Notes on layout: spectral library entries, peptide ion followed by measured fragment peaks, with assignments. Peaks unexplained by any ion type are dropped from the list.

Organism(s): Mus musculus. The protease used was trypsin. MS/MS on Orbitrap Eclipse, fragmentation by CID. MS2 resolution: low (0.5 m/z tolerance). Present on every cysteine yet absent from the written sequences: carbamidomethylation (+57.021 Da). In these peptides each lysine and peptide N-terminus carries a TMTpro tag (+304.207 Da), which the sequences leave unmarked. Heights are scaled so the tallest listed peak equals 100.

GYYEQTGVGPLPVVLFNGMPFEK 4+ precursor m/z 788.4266
[
412.8: 40 [y4(2+)]
451.5: 16 [y1]
601.8: 28 [b8(2+)]
735.8: 12 [b11(2+)]
817.5: 5 [b4]
824.6: 68 [y4]
825.6: 45 [y4 13C]
945.5: 18 [b5]
975.5: 100 [y15(2+)]
1025.0: 16 [y16(2+)]
1126.6: 11 [y7]
1127.6: 6 [y7 13C]
1202.7: 7 [b8]
]
Match confidence: 99%

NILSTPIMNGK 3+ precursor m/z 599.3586
[
377.2: 13 [y4(2+)]
408.3: 19 [b5-18(2+)]
451.2: 19 [y1]
456.9: 13 [b6-18(2+)]
465.9: 11 [b6(2+)]
482.4: 66 [y6(2+)]
508.4: 64 [y2]
509.3: 7 [y2 13C]
522.3: 60 [b7(2+)]
532.7: 23 [y7(2+)]
587.6: 100 [b8(2+)]
622.4: 48 [y3]
644.9: 17 [b9(2+)]
673.4: 33 [b10(2+)]
732.5: 8 [b4]
753.5: 20 [y4]
754.4: 5 [y4 13C]
833.7: 93 [b5]
946.6: 10 [y6-17]
963.6: 9 [y6]
1043.7: 26 [b7]
]
Match confidence: 99%

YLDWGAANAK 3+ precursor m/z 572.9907
[
318.8: 4 [y3(2+)]
354.3: 4 [y4(2+)]
451.4: 55 [y1]
470.4: 27 [b5(2+)]
496.9: 3 [b6-18(2+)]
506.0: 64 [b6(2+)]
522.5: 23 [y2]
532.4: 3 [b7-18(2+)]
541.4: 53 [b7(2+)]
598.3: 6 [b8(2+)]
634.0: 100 [b9(2+)]
636.5: 26 [y3]
690.5: 17 [y4-17]
696.5: 7 [b3]
707.4: 4 [y4]
882.5: 8 [b4]
939.6: 10 [b5]
1010.6: 8 [b6]
1081.5: 5 [b7]
]
Match confidence: 99%